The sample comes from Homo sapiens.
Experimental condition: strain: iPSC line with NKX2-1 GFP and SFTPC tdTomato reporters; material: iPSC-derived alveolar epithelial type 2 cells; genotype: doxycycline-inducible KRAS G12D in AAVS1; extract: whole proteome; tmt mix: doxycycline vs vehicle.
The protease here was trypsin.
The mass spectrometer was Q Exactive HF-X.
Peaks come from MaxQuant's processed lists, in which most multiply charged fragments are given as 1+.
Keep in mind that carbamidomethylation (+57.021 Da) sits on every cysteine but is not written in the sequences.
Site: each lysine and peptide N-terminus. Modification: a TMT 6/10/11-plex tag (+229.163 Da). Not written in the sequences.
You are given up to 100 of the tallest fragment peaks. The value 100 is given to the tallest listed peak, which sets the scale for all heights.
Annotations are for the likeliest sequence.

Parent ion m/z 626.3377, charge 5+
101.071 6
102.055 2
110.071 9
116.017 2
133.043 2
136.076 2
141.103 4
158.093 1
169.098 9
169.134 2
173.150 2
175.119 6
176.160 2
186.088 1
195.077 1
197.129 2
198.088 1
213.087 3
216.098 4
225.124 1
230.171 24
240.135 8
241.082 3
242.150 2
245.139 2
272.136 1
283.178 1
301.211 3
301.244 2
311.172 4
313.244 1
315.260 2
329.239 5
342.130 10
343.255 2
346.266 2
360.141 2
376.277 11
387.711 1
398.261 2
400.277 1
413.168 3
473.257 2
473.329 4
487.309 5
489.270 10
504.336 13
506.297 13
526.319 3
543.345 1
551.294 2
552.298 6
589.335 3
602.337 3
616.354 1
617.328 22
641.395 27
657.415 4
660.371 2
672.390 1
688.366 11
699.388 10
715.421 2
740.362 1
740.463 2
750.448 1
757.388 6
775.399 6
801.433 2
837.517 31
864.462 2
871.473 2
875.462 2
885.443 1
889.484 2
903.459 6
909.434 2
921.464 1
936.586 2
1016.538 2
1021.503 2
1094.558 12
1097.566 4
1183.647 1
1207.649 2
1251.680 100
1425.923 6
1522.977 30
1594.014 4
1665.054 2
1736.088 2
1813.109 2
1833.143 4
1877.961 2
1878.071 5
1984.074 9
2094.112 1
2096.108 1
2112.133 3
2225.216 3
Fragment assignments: 376.277 (y1 +K), 504.336 (y2 +Q), 641.395 (y3 +H), 740.463 (y4 +V), 837.517 (y5 +P), 936.586 (y6 +V), 1183.647 (y8 +SC), 1984.074 (y13), 2112.133 (y14 +Q), 2225.216 (y15 +L), 329.239 (b1 +V), 489.270 (b2 +C), 617.328 (b3 +Q), 688.366 (b4 +A), 775.399 (b5 +S), 903.459 (b6 +Q), 1016.538 (b7 +L), 487.309 (y2-NH3), 2094.112 (y14-H2O), 757.388 (b5-H2O), 885.443 (b6-H2O), 301.244 (a1), 589.335 (a3), 660.371 (a4), 875.462 (a6), 543.345 (internal GQK), 616.354 (internal KEE), 672.390 (internal GQKE), 101.071 (Imm-Q), 102.055 (Imm-E), 110.071 (Imm-H), 133.043 (Imm-C(cam)), 230.171 (whole tag)
Sequences that fit:
#1 VCQASQLQGQKEESCVPVHQK, very strong
Modifications: only the fixed ones
Calculated monoisotopic mass: 3126.6523 Da
Precursor error: -0.0 ppm
Cleavages seen: 15 of 20
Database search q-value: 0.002
Source protein: A-kinase anchor protein 1, mitochondrial (AKAP1, Q92667)
Location: 375-395
Taxon: Homo sapiens
Measured neutral mass: 3126.652 Da
Residues the ladder does not order: G9-E13, S14-C15